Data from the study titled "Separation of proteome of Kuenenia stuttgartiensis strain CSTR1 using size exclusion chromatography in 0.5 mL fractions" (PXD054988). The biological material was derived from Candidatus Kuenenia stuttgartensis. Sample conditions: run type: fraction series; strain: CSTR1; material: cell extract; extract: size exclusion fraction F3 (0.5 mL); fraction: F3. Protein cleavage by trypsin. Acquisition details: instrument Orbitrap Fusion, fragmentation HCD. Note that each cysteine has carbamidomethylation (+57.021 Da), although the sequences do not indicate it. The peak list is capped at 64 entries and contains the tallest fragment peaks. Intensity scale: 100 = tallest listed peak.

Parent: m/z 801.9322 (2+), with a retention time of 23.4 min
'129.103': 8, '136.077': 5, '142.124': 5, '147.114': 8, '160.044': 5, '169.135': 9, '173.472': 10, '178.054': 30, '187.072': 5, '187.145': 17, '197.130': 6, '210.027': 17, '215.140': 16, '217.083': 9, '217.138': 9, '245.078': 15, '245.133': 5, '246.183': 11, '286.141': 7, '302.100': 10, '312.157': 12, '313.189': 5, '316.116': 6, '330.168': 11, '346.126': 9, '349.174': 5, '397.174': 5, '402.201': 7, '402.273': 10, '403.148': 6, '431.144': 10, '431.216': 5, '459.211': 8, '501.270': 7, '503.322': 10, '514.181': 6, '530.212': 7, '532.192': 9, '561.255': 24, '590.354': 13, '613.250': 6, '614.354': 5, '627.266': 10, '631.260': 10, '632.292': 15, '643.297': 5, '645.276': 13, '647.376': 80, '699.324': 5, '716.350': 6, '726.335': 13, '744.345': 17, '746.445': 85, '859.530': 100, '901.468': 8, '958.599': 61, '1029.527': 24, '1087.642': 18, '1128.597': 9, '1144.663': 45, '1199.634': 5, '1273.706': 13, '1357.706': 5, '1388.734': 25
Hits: {"LTDEGEVIVGSTGVVK": 0.99}
Modifications: none
Matched intensity: 72%
Cleavages seen: 13 of 15
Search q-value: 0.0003
Measured neutral mass: 1601.850 Da
Fragment matches:
- y_1+, 147.114
- y_2+, 246.183
- y_4+, 402.273
- y_5+, 503.322
- y_6+, 590.354
- y_7+, 647.376
- y_8+, 746.445
- y_9+, 859.530
- y_10+, 958.599
- y_11+, 1087.642
- y_12+, 1144.663
- y_13+, 1273.706
- y_14+, 1388.734
- b_2+, 215.140
- b_3+, 330.168
- b_4+, 459.211
- b_6+, 645.276
- b_7+, 744.345
- y_1-H2O+, 129.103
- b_2-H2O+, 197.130
- b_3-H2O+, 312.157
- b_6-H2O+, 627.266
- b_7-H2O+, 726.335
- a_2+, 187.145
- a_4+, 431.216
- a_7+, 716.350
- int EG, 187.072
- int TD, 217.083
- int DE, 245.078
- int GEV, 286.141
- int DEG, 302.100
- int EGE, 316.116
- int TDE, 346.126
- int TDEG, 403.148
- int DEGE, 431.144